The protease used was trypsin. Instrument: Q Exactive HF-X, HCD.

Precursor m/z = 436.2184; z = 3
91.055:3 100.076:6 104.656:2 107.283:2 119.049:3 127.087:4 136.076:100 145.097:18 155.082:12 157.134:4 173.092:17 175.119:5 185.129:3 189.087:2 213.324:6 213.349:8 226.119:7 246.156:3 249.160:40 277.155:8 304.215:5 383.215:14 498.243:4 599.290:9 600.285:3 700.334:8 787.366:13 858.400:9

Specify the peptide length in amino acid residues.
Length: 12 residues.

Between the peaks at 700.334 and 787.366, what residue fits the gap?
They sit 87.032 apart, and that matches serine (S) (residue mass 87.032).

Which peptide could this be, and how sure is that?
YLATASTTDHAR - 99%

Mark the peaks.
Y immonium 136.076
int(AT-CO) 145.097
int(AT-H2O) 155.082
int(LA-CO) 157.134
int(AT) 173.092
y1 175.119
int(LA) 185.129
int(ST) 189.087
y2 246.156
a2 249.160
b2 277.155
y3 383.215
y4 498.243
y5 599.290
y6 700.334
y7 787.366
y8 858.400

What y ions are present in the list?
y1, y2, y3, y4, y5, y6, y7 and y8.

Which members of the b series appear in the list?
b2.

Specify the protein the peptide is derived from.
Myelin basic protein (MBP, A0A5F4WE24, Callithrix jacchus), residues 148 to 159.